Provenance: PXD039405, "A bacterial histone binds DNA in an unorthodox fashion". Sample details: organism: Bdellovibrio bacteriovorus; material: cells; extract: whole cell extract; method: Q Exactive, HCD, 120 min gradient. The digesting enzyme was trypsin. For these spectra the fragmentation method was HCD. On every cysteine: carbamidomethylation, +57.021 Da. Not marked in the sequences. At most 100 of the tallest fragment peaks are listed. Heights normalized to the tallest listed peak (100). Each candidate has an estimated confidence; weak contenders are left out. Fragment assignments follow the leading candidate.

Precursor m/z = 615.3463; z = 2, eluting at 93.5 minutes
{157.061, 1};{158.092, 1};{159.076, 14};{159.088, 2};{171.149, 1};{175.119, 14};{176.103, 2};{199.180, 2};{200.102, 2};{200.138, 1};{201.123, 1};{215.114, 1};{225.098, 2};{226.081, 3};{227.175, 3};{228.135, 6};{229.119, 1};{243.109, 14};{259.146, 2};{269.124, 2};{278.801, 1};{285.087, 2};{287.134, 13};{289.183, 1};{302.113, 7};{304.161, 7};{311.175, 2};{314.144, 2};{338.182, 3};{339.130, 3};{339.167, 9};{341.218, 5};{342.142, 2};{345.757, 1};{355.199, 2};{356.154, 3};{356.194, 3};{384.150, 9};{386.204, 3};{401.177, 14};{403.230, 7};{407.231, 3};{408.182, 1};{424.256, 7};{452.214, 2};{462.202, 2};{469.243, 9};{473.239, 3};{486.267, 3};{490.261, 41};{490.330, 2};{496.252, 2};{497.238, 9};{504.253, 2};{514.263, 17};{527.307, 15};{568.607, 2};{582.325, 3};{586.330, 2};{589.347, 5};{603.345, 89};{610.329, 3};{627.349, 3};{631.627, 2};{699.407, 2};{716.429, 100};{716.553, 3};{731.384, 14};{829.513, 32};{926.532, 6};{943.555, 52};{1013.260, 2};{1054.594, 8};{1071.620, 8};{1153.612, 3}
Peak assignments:
158.092 → y1-NH3
159.076 → b2
175.119 → y1
199.180 → int(LI-CO)
200.102 → int(AQ)
200.138 → int(NL-CO)
201.123 → int(LS)
215.114 → int(QN-CO)
227.175 → int(LI)
228.135 → int(NL)
229.119 → int(VE)
243.109 → int(QN)
269.124 → b3-H2O
287.134 → b3
304.161 → y2
314.144 → int(AQN)
341.218 → int(NLI)
356.194 → int(QNL)
384.150 → b4-NH3
386.204 → y3-NH3
401.177 → b4
403.230 → y3
473.239 → y4-NH3
486.267 → a5
490.261 → y4
496.252 → b5-H2O
497.238 → b5-NH3
514.263 → b5
527.307 → y9-H2O++
603.345 → y5
627.349 → b6
699.407 → y6-NH3
716.429 → y6
829.513 → y7
926.532 → b9
943.555 → y8
1054.594 → y9-NH3
1071.620 → y9
First choice: SAQNLILSVER
Confidence: almost certain, 99%
Calculated mass: 1228.6776 Da; Precursor error: +0.4 ppm; Share of listed intensity explained: 82%; Backbone bonds with an ion: 9 of 10; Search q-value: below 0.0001; Observed mass: 1228.678 Da; Order not fixed by the main ion series: S1-A2